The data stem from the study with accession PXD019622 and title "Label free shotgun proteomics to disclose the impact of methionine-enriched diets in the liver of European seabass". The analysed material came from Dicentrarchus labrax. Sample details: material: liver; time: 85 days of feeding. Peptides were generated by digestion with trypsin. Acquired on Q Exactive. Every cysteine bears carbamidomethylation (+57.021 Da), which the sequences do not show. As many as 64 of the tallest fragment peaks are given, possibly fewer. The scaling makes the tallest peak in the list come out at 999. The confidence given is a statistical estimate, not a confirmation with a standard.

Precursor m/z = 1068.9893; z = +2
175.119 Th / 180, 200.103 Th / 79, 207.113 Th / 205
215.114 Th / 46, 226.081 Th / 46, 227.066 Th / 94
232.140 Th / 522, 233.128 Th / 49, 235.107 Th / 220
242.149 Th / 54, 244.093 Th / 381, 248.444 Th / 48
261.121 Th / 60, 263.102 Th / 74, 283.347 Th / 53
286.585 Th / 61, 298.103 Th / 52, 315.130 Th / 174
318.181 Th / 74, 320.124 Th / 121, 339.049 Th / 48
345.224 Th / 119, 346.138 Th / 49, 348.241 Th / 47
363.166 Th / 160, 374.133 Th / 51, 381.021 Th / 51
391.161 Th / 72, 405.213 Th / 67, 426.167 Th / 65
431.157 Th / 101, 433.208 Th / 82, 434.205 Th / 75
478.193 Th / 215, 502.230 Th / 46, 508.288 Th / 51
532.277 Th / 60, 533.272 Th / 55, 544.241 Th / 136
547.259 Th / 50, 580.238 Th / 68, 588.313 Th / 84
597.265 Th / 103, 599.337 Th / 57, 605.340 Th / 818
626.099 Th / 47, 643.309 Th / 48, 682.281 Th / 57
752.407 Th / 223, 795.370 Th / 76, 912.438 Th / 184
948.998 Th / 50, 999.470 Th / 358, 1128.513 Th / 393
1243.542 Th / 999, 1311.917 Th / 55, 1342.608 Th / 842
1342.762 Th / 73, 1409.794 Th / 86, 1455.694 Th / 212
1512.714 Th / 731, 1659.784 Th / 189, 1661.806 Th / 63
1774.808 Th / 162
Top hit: YAQDFGLVDESCFPYIGR [confident]
Modified residues: only the fixed ones | Molecular formula: C97H137N23O30S | Theoretical neutral mass: 2135.9622 Da | Precursor mass error: +0.8 ppm | Share of listed intensity explained: 81% | Backbone bonds with an ion: 16 of 17 | Protein: Dipeptidyl peptidase 1 (A0A8C4NQH2) | Residues: 294-311 | Protein's organism: Dicentrarchus labrax
Fragment ions:
- y1, 175.119
- int(AQ), 200.103
- a2, 207.113
- y2-NH3, 215.114
- y2, 232.140
- int(PY-CO), 233.128
- b2, 235.107
- int(QD), 244.093
- int(PY), 261.121
- int(DF), 263.102
- int(AQD), 315.130
- int(FGL), 318.181
- int(DFG), 320.124
- y3, 345.224
- b3-NH3, 346.138
- b3, 363.166
- int(QDF), 391.161
- int(DFGL), 433.208
- b4, 478.193
- y4, 508.288
- y5-NH3, 588.313
- y5, 605.340
- b6, 682.281
- y6, 752.407
- b7, 795.370
- y7, 912.438
- y8, 999.470
- y9, 1128.513
- y10, 1243.542
- y11, 1342.608
- y12, 1455.694
- y13, 1512.714
- y14, 1659.784
- y15, 1774.808